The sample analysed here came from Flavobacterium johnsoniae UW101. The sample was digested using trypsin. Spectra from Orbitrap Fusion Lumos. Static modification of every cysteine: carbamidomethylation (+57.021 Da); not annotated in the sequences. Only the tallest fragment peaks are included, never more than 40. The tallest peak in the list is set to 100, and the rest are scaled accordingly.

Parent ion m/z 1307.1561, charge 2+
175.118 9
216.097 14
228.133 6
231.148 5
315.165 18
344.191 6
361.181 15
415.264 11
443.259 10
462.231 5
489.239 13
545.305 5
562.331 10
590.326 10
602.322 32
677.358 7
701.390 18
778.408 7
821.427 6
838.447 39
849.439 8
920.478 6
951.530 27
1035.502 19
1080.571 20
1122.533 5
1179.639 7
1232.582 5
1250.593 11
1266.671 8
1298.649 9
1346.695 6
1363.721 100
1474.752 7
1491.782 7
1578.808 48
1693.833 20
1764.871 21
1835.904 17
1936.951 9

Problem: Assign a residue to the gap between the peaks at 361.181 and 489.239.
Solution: Here the gap is 128.058, a match for glutamine (Q) with its residue mass of 128.059.

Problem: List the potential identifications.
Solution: KSQVFSTAADSQPSVEIHVLQGER - near certain, 99%

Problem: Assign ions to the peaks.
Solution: 175.118: y1; 216.097: int. SQ; 228.133: int. QV; 315.165: int. SQV; 344.191: b3; 361.181: y3; 415.264: a4; 443.259: b4; 462.231: int. SQVF; 489.239: y4; 562.331: a5; 590.326: b5; 602.322: y5; 677.358: b6; 701.390: y6; 778.408: b7; 821.427: y7-NH3; 838.447: y7; 849.439: b8; 920.478: b9; 951.530: y8; 1035.502: b10; 1080.571: y9; 1122.533: b11; 1179.639: y10; 1232.582: b12-H2O; 1250.593: b12; 1266.671: y11; 1298.649: precursor-NH3++; 1346.695: y12-NH3; 1363.721: y12; 1474.752: y13-NH3; 1491.782: y13; 1578.808: y14; 1693.833: y15; 1764.871: y16; 1835.904: y17; 1936.951: y18